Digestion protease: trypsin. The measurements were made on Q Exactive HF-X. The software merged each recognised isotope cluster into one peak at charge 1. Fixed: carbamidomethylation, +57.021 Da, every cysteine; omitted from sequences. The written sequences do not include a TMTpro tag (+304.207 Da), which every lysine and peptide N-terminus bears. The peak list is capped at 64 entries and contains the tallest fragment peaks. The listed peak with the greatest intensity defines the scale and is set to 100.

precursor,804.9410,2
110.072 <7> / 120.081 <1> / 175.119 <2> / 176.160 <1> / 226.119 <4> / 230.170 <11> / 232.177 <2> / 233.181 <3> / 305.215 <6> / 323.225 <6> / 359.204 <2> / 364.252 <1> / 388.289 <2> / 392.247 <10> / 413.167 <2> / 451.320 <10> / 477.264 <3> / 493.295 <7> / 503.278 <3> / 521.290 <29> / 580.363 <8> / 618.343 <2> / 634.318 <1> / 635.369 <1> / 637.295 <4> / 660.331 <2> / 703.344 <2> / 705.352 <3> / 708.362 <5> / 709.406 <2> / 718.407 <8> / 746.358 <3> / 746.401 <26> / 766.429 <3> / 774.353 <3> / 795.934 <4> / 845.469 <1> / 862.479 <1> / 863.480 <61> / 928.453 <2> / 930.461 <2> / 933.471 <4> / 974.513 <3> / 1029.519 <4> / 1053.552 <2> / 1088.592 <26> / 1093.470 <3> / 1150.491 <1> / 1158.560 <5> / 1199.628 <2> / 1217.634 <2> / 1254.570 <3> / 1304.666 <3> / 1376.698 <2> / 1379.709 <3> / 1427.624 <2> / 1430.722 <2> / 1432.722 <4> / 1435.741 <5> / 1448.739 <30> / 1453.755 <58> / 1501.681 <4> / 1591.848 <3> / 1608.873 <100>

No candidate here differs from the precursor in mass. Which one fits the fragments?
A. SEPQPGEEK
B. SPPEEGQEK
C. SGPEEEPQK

SEPQPGEEK, candidate A. b and y ion matches: 13 for A, 6 for B and 4 for C.

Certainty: 99%
Peaks accounted for: prec = 1608.873, y5 = 863.480, b2 = 521.290, y7 = 1088.592, b4 = 746.401, y1 = 451.320, b1 = 392.247, a4 = 718.407, y2 = 580.363, a2 = 493.295, tag ion = 305.215, b8 = 1158.560, prec-H2O^2 = 795.934, b7 = 1029.519, y4 = 766.429, b2-H2O = 503.278, y6-NH3 = 974.513, b3 = 618.343, y8-H2O = 1199.628, int(PGEE) = 413.167, y8 = 1217.634, y3 = 709.406, a1 = 364.252, y5-H2O = 845.469